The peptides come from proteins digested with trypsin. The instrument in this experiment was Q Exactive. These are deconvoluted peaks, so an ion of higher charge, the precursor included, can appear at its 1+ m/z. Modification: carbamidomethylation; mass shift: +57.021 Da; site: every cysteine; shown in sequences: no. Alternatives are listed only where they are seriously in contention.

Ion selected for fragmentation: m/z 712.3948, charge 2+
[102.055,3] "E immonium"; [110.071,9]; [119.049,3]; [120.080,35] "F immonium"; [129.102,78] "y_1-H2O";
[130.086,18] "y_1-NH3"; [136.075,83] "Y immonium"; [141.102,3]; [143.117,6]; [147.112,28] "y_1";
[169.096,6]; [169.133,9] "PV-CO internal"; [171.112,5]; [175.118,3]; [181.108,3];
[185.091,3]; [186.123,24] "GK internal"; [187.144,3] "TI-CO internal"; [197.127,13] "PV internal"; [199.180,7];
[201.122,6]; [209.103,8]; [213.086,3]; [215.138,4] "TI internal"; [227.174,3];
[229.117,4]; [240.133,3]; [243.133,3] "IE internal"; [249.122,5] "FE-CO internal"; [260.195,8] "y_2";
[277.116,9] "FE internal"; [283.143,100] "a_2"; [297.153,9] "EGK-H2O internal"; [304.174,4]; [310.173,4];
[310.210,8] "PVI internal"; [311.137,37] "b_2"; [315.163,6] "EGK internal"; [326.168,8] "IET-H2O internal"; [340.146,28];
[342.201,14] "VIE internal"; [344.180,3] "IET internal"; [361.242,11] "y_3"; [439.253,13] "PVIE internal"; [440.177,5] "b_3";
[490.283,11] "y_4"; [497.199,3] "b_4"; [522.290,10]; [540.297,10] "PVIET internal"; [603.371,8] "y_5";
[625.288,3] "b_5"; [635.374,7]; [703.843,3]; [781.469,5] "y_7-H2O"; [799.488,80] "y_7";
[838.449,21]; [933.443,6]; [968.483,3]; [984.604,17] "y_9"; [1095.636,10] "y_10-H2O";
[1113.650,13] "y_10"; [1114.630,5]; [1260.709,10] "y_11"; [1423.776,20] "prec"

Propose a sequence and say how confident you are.
YFEGKPVIETIK 0.99

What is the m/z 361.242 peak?
The ion at m/z 361.242 is y_3, corresponding to the last 3 residues (TIK), charge 1+.